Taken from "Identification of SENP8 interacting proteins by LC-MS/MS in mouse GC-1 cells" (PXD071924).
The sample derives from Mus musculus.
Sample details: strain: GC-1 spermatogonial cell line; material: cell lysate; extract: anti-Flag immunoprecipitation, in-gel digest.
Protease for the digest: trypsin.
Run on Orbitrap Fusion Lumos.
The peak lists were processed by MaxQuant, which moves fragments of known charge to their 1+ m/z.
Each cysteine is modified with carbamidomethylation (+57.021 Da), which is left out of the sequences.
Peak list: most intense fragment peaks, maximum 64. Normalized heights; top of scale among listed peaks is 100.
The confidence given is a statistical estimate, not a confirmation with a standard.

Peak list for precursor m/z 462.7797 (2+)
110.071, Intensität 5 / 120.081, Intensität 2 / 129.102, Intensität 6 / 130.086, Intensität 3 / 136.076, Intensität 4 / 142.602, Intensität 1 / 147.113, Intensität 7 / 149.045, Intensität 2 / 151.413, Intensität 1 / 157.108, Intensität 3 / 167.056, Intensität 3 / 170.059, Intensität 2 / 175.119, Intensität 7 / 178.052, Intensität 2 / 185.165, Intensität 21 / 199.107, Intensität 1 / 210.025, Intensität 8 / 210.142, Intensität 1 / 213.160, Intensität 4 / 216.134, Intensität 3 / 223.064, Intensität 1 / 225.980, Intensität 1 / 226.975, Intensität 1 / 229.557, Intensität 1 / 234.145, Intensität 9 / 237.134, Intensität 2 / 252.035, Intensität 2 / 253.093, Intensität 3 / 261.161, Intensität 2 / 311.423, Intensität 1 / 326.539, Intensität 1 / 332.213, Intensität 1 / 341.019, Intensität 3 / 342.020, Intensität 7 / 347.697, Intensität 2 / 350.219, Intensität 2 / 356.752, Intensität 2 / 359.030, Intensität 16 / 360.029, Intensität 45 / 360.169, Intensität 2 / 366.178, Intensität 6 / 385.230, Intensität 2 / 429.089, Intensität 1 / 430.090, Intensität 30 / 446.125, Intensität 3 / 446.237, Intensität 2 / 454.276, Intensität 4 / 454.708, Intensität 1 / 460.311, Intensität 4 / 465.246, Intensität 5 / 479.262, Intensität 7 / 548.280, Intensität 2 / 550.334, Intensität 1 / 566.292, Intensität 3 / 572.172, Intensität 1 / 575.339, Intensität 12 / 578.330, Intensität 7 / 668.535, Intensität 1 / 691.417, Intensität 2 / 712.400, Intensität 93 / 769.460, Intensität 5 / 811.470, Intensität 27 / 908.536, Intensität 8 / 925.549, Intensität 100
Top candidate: IVHDLISK, probability 0.99
Mods: none | Formula: C42H73N11O12 | Error: +0.9 ppm | Backbone bonds with an ion: 7 of 7 | Order not shown by the fragments: none
Marked peaks: y1 +K 147.113 | y2 +S 234.145 | y4 +LI 460.311 | y5 +D 575.339 | y6 +H 712.400 | y7 +V 811.470 | b2 +IV 213.160 | b3 +H 350.219 | b4 +D 465.246 | b5 +L 578.330 | b6 +I 691.417 | y1-H2O 129.102 | y1-NH3 130.086 | y2-H2O 216.134 | y6-H2O 2+ 347.697 | a2 185.165 | a5 550.334 | internal HDL 366.178 | internal HDLI 479.262 | immonium H 110.071